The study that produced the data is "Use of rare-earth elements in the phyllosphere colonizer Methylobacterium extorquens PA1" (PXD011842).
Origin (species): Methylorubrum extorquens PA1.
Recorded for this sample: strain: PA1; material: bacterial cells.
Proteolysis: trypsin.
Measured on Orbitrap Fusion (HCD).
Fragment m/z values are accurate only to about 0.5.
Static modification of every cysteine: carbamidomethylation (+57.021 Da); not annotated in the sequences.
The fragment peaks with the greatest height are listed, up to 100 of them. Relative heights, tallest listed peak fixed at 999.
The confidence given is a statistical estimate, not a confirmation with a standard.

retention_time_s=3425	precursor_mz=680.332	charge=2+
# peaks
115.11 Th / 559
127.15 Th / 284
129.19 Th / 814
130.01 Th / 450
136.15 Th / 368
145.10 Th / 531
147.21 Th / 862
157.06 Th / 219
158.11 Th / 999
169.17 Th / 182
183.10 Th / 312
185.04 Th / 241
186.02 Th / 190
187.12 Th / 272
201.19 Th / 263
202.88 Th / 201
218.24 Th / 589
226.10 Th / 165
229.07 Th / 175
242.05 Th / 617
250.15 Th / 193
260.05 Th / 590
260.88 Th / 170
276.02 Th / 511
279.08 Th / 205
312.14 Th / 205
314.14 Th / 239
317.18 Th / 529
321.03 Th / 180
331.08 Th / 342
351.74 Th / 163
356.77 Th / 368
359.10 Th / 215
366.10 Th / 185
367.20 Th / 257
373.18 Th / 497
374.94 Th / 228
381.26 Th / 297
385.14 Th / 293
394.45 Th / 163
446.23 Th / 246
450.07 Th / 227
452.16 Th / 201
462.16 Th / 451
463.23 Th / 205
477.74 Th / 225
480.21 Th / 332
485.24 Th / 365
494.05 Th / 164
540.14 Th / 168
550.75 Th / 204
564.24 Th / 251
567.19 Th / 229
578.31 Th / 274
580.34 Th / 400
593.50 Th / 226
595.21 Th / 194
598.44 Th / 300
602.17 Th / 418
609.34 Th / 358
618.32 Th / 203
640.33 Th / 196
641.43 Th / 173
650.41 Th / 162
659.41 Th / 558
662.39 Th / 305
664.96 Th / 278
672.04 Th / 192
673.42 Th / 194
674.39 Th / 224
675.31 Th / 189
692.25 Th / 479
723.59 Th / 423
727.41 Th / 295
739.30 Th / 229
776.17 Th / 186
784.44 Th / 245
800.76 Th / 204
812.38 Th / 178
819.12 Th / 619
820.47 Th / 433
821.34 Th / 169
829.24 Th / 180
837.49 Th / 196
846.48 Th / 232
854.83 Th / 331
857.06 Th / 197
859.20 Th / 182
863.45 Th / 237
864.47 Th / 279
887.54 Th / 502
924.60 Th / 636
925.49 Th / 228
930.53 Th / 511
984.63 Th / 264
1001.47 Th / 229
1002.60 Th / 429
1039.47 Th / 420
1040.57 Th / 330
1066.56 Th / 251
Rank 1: (+43.01)-TDVNCEPLAVAK
Conf.: very likely, 85%
Could also be: none of these (long shot, 15%)
Elemental formula: C56H94N16O21S | Intensity explained: 22% | Bonds covered: 10 of 11 | Residues whose order the peaks leave open: L8-A9
Peak assignments:
129.19,y1-H2O
145.10,b1
147.21,y1
201.19,y2-NH3
218.24,y2
242.05,b2-H2O
260.05,b2
317.18,y3
331.08,a3
359.10,b3
598.44,y6
727.41,y7
859.20,b7
887.54,y8
1001.47,y9